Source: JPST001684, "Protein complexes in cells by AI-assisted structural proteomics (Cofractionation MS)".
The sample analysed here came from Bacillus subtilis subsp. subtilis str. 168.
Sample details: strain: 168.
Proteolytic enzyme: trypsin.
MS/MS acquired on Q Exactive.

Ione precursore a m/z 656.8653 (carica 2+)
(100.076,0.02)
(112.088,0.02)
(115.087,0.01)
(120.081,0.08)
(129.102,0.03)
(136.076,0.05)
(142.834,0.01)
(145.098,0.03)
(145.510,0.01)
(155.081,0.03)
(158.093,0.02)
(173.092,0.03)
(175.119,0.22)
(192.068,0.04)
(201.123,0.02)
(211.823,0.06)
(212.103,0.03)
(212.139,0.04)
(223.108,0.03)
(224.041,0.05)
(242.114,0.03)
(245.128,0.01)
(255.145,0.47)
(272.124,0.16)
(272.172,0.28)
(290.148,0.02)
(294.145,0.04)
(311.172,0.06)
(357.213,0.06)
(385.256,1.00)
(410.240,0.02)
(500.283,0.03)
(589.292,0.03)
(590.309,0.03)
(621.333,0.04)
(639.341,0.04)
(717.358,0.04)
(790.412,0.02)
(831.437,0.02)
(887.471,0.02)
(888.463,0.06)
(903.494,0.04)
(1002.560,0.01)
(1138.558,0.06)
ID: NPVVIGIAGGSGSGK
Estimated probability: 0.90
Modifications: none
Formula: C56H97N17O19
Mass error: +1.1 ppm
Share of listed intensity explained: 7%
Bonds covered: 4 of 14
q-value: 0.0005
Source protein: Uridine kinase (udk, O32033)
Measured neutral mass: 1311.716 Da
Residues whose order the peaks leave open: N1-P2, G6-K15
What each peak is: y1-18 129.102, b2 212.103, b3-17 294.145, b3 311.172, b4 410.240, y10 790.412, y11 903.494, y12 1002.560